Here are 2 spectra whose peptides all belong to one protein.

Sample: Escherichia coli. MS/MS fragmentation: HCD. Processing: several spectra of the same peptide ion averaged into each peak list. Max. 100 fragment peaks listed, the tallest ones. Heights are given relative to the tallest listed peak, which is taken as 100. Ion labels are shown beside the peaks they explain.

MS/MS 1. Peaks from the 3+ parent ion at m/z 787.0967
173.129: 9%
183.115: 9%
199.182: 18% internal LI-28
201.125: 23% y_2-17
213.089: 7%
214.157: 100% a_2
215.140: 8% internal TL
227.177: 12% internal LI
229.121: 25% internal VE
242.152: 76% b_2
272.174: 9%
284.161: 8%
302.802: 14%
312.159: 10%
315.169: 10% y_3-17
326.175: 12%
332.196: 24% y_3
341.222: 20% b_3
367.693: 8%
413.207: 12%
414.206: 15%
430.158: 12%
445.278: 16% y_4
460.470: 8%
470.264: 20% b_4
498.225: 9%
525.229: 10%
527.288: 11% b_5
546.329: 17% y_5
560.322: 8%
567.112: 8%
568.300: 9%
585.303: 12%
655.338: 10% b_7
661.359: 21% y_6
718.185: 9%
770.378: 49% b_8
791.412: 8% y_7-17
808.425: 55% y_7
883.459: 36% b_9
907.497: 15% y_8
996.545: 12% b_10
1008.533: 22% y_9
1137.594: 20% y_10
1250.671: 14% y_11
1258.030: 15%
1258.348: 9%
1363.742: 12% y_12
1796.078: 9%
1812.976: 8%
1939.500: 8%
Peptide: [Carbamidomethyl]-ALVEGGADLILIETVFDTLNAK, probability 0.99

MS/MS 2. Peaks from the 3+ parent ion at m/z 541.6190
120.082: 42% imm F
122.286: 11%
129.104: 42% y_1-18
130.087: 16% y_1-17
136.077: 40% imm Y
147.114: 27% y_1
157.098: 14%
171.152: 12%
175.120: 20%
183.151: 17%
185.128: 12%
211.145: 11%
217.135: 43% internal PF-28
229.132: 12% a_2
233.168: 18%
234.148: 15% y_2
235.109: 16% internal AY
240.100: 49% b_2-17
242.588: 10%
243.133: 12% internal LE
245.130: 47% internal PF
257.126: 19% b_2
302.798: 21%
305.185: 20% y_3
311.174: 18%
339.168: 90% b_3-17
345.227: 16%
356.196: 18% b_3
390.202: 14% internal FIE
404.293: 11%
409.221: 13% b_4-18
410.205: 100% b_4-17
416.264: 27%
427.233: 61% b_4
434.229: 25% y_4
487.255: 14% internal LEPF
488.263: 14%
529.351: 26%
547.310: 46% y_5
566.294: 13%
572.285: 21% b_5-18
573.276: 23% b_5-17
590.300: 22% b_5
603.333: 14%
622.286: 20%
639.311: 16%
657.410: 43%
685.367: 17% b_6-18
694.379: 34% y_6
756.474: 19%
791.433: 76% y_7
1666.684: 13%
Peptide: [Carbamidomethyl]-QAVAYLEPFIEASK, probability 0.99

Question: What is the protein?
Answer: Methionine synthase (metH, P13009).

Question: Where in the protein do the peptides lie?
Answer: ALVEGGADLILIETVFDTLNAK (169-190), QAVAYLEPFIEASK (727-740).

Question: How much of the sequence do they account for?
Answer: 36 of its 1227 residues (3%).